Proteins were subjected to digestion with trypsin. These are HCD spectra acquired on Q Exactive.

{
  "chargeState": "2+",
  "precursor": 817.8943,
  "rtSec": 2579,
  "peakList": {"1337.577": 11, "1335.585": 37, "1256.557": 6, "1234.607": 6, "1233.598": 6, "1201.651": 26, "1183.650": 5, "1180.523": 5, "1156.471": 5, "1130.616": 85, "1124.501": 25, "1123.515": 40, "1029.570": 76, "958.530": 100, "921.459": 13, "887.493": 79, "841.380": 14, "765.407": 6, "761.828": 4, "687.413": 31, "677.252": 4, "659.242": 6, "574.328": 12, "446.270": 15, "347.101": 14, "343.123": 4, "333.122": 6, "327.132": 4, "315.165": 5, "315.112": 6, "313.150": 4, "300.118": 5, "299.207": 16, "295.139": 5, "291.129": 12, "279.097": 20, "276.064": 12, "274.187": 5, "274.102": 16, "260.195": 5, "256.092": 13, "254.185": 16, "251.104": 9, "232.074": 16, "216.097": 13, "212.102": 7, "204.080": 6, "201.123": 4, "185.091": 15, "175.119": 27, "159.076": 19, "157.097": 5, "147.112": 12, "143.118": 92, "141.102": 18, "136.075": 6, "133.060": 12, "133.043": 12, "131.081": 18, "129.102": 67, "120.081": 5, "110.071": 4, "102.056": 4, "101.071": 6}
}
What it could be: {"SADC[+57.0215]ATAAAELQTAVR": "99%"}
Modified residues: carbamidomethylation on C4; Error: +0.6 ppm; Explained intensity: 54%; Cleavages seen: 12 of 15; Residues the ladder does not order: S1-A2, A9-E10, T13-A14
Annotation: 175.119: y1 +R; 274.187: y2 +V; 446.270: y4 +TA; 574.328: y5 +Q; 687.413: y6 +L; 887.493: y8 +AE; 958.530: y9 +A; 1029.570: y10 +A; 1130.616: y11 +T; 1201.651: y12 +A; 159.076: b2 +SA; 274.102: b3 +D; 677.252: b7; 1183.650: y12-H2O; 256.092: b3-H2O; 659.242: b7-H2O; 131.081: a2; 204.080: int(C[+57.0215]A-CO); 232.074: int(C[+57.0215]A); 276.064: int(DC[+57.0215]); 315.112: int(C[+57.0215]AT-H2O); 315.165: int(ATAA); 333.122: int(C[+57.0215]AT); 347.101: int(ADC[+57.0215]); 101.071: imm(Q); 102.056: imm(E); 133.043: imm(C(cam))